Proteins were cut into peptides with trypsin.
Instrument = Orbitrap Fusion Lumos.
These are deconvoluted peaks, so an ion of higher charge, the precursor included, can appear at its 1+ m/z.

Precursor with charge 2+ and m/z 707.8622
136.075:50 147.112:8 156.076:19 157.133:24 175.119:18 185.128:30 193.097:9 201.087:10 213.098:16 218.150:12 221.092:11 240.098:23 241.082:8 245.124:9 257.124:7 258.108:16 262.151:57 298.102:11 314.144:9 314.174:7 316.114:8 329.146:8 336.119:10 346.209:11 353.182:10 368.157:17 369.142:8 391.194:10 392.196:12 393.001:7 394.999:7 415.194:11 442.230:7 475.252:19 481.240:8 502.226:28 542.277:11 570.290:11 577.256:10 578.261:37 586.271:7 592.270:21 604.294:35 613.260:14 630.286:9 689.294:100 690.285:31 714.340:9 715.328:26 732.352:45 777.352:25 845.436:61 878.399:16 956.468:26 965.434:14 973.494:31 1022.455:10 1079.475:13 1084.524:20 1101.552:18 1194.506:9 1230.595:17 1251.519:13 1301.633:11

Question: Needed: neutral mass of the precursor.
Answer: 1413.710 Da, i.e. (m/z − 1.00728) × 2.

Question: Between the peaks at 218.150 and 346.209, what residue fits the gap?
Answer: The gap amounts to 128.059; the matching residue is glutamine (Q) at residue mass 128.059.

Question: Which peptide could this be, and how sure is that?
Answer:
1. LAEQQLQEEQAK: 0.99

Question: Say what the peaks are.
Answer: y1 +K 147.112 | y2 +A 218.150 | y3 +Q 346.209 | y4 +E 475.252 | y5 +E 604.294 | y6 +Q 732.352 | y7 +L 845.436 | y8 +Q 973.494 | y9 +Q 1101.552 | y10 +E 1230.595 | y11 +A 1301.633 | b2 +LA 185.128 | b3 +E 314.174 | b4 +Q 442.230 | b5 +Q 570.290 | y6-H2O 714.340 | y6-NH3 715.328 | y8-NH3 956.468 | y9-NH3 1084.524 | y9-H2O++ 542.277 | a2 157.133 | int. AEQ 329.146

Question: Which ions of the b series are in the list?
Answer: b2, b3, b4 and b5.

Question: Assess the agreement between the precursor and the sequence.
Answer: The calculated m/z equals 707.8623; accordingly, the error equals -0.1 ppm.

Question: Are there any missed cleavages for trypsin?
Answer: No missed sites.

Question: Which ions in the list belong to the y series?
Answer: y1, y2, y3, y4, y5, y6, y7, y8, y9, y10 and y11.